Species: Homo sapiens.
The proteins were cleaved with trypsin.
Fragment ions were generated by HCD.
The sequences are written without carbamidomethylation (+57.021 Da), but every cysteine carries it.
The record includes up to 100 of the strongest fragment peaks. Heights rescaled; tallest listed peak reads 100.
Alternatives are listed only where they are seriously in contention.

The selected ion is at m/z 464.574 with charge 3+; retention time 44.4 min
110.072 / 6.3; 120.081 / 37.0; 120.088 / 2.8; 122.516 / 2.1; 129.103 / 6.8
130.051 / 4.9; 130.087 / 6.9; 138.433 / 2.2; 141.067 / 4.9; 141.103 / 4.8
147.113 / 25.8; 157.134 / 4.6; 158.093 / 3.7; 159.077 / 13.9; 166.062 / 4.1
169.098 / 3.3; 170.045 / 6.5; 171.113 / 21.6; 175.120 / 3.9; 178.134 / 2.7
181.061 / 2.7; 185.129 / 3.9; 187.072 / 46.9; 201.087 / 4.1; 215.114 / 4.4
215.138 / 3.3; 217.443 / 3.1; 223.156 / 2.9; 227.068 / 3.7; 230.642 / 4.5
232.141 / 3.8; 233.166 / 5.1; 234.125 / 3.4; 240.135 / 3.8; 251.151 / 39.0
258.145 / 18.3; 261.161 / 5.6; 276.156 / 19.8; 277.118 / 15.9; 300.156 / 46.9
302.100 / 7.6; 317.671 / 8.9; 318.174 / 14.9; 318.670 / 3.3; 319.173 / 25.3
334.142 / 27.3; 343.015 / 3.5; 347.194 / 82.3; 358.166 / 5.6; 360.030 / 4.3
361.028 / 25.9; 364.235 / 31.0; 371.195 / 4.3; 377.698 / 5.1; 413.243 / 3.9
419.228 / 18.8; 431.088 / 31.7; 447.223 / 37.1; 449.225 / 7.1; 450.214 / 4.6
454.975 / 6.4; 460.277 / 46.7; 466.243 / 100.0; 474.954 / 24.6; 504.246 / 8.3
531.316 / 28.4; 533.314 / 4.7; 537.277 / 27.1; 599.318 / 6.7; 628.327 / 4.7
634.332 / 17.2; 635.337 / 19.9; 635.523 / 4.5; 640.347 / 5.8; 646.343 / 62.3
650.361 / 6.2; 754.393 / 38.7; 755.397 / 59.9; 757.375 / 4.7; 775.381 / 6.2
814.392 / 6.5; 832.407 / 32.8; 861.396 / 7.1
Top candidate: LGEFLGEDAIAEK (confidence 99%)
Chemical formula: C62H98N14O22
Monoisotopic mass: 1390.6980 Da
Taxon: Homo sapiens
Precursor neutral mass: 1390.700 Da
Order not fixed by the main ion series: L1-G2
Interpreted peaks:
147.113 y(1) +K
276.156 y(2) +E
347.194 y(3) +A
460.277 y(4) +I
230.642 y(4)(2+)
531.316 y(5) +A
646.343 y(6) +D
775.381 y(7) +E
832.407 y(8) +G
171.113 b(2) +LG
300.156 b(3) +E
447.223 b(4) +F
861.396 b(8)
129.103 y(1)-H2O
130.087 y(1)-NH3
258.145 y(2)-H2O
628.327 y(6)-H2O
757.375 y(7)-H2O
814.392 y(8)-H2O
599.318 b(6)-H2O
419.228 a(4)
302.100 GED internal
334.142 GEF internal
371.195 DAIA internal
120.081 immonium F
Likely co-fragmented peptide: LHLFENPAFSGR, charge 3, m/z 463.24; its peaks: y(1) 175.120, y(2) 232.141, b(2) 251.151, y(3) 319.173, b(3) 364.235, y(4) 466.243, y(5) 537.277, y(6) 634.332, b(5) 640.347, b(6) 754.393